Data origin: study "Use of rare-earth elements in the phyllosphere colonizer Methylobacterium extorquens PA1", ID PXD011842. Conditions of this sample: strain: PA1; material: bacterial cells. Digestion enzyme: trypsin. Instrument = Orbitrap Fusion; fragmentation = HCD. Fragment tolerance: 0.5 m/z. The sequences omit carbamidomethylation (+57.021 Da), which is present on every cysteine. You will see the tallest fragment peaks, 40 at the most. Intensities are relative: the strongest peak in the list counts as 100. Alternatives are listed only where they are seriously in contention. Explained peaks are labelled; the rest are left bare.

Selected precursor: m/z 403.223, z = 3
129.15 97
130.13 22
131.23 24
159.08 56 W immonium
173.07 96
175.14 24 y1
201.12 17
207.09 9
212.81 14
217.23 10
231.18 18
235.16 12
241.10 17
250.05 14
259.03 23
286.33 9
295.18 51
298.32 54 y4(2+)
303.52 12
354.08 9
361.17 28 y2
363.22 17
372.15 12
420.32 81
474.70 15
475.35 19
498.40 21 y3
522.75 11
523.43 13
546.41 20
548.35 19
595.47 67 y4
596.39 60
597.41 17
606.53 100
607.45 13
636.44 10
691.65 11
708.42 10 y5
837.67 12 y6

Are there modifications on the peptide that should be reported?
None.

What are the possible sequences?
#1 LKEELPHWR (prob. 98%)

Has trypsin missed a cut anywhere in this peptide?
1, after K2.

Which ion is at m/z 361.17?
m/z 361.17 represents y2, namely the last 2 residues (WR), charge 1+.

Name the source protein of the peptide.
4a-hydroxytetrahydrobiopterin dehydratase (KEC54_10235, A0AAX3WLW1), residues 18 to 26; the same sequence is also encoded elsewhere (other genes: 2).